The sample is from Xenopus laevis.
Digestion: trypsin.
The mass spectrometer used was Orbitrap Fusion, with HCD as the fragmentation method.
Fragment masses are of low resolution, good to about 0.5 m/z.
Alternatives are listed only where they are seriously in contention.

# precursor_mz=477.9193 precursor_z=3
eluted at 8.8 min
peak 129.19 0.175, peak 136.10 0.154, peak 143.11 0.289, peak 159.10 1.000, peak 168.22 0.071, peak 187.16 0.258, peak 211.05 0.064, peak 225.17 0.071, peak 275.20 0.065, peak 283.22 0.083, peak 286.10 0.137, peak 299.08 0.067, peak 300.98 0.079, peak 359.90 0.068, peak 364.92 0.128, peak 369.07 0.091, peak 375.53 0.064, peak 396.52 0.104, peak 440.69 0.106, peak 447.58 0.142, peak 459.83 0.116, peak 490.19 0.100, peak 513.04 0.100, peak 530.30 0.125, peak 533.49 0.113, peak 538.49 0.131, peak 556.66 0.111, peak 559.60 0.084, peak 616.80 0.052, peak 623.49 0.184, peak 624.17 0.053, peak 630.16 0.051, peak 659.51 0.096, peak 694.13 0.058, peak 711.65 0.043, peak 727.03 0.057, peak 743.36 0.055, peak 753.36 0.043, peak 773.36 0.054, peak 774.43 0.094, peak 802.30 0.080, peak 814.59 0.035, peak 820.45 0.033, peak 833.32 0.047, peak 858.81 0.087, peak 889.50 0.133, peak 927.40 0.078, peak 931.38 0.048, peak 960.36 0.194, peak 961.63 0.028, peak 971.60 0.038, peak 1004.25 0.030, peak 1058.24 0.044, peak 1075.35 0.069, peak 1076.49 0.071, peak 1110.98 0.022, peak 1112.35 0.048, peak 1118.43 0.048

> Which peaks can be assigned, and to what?
mz,ion
275.20,y2 +KK
530.30,y4 +RV
659.51,y5 +E
774.43,y6 +D
889.50,y7 +D
960.36,y8 +A
1075.35,y9 +D
538.49,y9(2+)
623.49,y11(2+) +GI
187.16,b2 +SV
773.36,b8
129.19,y1-H2O
159.10,a2

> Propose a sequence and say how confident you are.
SVGIDADDERVKK
How sure: confident, 99%

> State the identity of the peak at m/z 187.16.
For m/z 187.16, the assignment is b2: the first 2 residues (SV), charge 1+.

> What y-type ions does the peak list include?
y2, y4, y5, y6, y7, y8, y9 and y11.